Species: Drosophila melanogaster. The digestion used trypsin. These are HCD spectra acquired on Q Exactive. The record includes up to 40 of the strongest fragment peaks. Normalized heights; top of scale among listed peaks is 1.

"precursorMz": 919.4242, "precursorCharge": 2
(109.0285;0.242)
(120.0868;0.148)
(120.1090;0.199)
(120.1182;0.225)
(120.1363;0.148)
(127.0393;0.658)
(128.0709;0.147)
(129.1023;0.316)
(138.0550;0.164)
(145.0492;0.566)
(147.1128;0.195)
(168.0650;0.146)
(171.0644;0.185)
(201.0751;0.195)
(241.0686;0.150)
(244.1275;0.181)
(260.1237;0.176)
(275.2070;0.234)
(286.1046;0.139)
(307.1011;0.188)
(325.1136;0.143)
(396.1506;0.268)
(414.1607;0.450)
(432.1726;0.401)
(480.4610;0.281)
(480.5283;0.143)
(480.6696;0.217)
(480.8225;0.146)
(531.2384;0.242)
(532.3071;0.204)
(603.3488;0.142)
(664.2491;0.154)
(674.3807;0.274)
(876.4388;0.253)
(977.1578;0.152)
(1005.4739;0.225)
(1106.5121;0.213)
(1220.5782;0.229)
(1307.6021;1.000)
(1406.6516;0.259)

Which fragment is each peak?
147.1128 y_1 +K | 275.2070 y_2 +K | 532.3071 y_5 +AAD | 603.3488 y_6 +A | 674.3807 y_7 +A | 876.4388 y_9 +SD | 1005.4739 y_10 +E | 1106.5121 y_11 +T | 1220.5782 y_12 +N | 1307.6021 y_13 +S | 1406.6516 y_14 +V | 432.1726 b_5 | 531.2384 b_6 +V | 129.1023 y_1-H2O | 414.1607 b_5-H2O | 244.1275 int(DK) | 260.1237 int(STA)

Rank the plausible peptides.
#1 GDSTAVSNTESDAAAADKK (confidence 99%)

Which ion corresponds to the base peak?
m/z 1307.6021: y_13, the last 13 residues (SNTESDAAAADKK), charge 1+.

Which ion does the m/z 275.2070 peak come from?
The peak at m/z 275.2070 comes from y_2, that is, the last 2 residues (KK), charge 1+.